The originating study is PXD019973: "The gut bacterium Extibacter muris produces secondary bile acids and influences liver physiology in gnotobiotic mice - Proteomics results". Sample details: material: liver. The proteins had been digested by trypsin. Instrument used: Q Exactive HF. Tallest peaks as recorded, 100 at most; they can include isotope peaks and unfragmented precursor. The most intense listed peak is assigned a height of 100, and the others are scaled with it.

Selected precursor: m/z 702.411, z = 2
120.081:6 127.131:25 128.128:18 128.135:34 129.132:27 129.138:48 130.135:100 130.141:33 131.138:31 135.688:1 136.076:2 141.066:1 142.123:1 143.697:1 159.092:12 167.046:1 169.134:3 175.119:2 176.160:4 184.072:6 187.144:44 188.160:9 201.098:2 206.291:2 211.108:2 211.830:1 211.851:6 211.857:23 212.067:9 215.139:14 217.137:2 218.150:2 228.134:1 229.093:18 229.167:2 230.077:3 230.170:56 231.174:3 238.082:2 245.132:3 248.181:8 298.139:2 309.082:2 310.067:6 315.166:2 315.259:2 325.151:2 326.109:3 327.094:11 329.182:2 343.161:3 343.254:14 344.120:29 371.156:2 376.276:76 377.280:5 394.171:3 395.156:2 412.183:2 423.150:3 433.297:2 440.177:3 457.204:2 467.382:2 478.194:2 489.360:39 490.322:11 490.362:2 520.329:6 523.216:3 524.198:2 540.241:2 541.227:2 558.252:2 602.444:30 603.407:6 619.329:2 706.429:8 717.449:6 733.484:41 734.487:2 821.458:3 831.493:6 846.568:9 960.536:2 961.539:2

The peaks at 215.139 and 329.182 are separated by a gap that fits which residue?
The gap amounts to 114.043; the matching residue is asparagine (N) at residue mass 114.043.

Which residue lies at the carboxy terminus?
K (lysine).

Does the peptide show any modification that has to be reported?
Yes: a TMT 6/10/11-plex tag on K10.

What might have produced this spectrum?
TLNNDIMLIK[TMT6plex]
Probability correct: 0.85
Lower-ranked matches: TLNNDIMLLK[TMT6plex] [0.10]
The I/L forms fit the peaks equally well.

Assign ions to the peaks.
reporter 127.131 | reporter 128.128 | reporter 128.135 | reporter 129.132 | reporter 129.138 | reporter 130.135 | reporter 130.141 | reporter 131.138 | a2 187.144 | int. NN-CO 201.098 | b2 215.139 | int. IM-CO 217.137 | int. LN 228.134 | int. NN 229.093 | int. ND 230.077 | tag ion 230.170 | tag ion isotope 231.174 | int. IM 245.132 | b3 329.182 | int. NDI 343.161 | int. NND 344.120 | y1 376.276 | y1 isotope 377.280 | int. LNND 457.204 | y2 489.360 | y2 isotope 490.362 | b5-H2O 540.241 | b5-NH3 541.227 | b5 558.252 | y3 602.444 | y4 733.484 | y4 isotope 734.487 | y5 846.568

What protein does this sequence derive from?
Trypsin-4 (Try4, Q9R0T7), residues 103 to 112 (not unique: other genes encoding it, 6).

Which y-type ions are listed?
y1, y2, y3, y4 and y5.

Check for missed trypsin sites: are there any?
No missed cleavages.